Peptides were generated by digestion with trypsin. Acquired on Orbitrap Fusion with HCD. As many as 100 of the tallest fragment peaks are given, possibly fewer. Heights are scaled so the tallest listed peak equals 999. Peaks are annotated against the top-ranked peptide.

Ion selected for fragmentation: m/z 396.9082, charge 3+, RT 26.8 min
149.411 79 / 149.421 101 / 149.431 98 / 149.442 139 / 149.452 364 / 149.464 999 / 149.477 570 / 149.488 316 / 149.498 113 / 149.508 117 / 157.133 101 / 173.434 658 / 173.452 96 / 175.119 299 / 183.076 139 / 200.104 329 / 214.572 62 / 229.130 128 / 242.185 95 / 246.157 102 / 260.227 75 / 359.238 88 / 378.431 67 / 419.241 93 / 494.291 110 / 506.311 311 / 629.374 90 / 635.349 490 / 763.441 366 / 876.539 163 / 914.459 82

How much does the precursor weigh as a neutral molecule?
That works out to 1187.703 Da: (m/z − 1.00728) × 3.

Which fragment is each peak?
mz,ion
175.12,y1 +R
246.16,y2 +A
359.24,y3 +I
506.31,y4 +F
635.35,y5 +E
763.44,y6 +K
876.54,y7 +L
229.13,y2-17
494.29,y8-17^2
157.13,a2

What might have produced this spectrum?
IAQLKEFIAR, probability 99%

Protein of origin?
ABC-type transport system, ATP-binding protein (CD630_20680, Q188D7), residues 263 to 272.

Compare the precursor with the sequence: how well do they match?
m/z (calc) = 396.9082; error = +0.1 ppm.